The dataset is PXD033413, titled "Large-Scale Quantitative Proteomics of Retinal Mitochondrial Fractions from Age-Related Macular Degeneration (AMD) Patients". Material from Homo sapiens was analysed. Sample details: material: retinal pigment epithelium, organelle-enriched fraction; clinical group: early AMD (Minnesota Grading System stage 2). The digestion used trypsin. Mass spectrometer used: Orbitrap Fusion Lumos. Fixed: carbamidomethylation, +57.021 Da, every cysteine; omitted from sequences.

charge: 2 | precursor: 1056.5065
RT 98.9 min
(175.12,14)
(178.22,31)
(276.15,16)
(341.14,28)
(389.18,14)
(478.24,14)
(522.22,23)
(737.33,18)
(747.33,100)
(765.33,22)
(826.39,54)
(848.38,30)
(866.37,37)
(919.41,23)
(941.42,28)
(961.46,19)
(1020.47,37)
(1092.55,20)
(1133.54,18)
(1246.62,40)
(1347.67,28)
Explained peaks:
276.15	y2+
341.14	internal PQD
522.22	y4+
737.33	a7+
747.33	y6+
765.33	b7+
848.38	y7+
866.37	b8+
919.41	y8+
961.46	b9-H2O+
1020.47	y9+
1092.55	b10+
1133.54	y10+
1246.62	y11+
1347.67	y12+
Leading candidate: (pyro)-QWVSSGHTLLTATPQDMEK
P(correct): 99%
Formula: C92H142N24O31S
Calculated mass: 2110.9994 Da
Explained intensity: 75%
Backbone bonds with an ion: 9 of 18
Source protein: Liprin-beta-2 (PPFIBP2, Q8ND30)
Position in protein: 581-599
Protein's organism: Homo sapiens
Stretches of unproven order: Q1-H7, P14-Q15, D16-M17, E18-K19